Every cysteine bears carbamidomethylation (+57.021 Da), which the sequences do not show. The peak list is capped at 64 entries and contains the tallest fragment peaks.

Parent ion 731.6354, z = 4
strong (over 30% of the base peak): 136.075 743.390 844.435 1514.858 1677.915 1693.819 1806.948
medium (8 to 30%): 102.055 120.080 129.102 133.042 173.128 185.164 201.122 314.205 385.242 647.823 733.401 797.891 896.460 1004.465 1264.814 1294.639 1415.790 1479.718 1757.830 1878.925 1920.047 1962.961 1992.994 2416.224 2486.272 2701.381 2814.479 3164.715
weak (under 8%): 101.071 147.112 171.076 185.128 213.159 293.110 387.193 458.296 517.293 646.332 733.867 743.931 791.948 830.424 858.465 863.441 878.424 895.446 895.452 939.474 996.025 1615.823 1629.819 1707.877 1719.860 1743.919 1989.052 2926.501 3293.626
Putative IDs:
* VLKDVKFPLM(+15.99)LDVYELCTPELQEK, probability 0.90
PTMs: oxidation on M10
Monoisotopic mass: 2922.5123 Da
Intensity explained: 53%
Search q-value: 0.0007
Source protein: Ubiquitin carboxyl-terminal hydrolase 14 (Usp14, Q9JMA1)
Species: Mus musculus
Precursor neutral mass: 2922.512 Da
Explained peaks: y1 = 147.11 | y4 = 517.29 | y5 = 646.33 | y6 = 743.39 | y7 = 844.44 | y8 = 1004.47 | b2 = 213.16 | b12 = 1415.79 | b13 = 1514.86 | b14 = 1677.92 | b15 = 1806.95 | b16 = 1920.05 | y1-H2O = 129.10 | a2 = 185.16 | internal YE = 293.11 | immonium Q = 101.07 | immonium E = 102.06 | immonium F = 120.08 | immonium C(cam) = 133.04 | immonium Y = 136.08

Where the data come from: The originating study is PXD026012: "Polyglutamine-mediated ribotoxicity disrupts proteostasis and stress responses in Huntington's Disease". Species in the dataset: Homo sapiens and Mus musculus. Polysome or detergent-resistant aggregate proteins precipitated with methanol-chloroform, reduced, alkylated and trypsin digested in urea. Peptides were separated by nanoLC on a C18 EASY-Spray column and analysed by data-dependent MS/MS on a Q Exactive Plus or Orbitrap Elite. Sample details: method: HCD, Orbitrap MS/MS peak list (MaxQuant). Cleaved with trypsin. These are deconvoluted peaks, so an ion of higher charge, the precursor included, can appear at its 1+ m/z.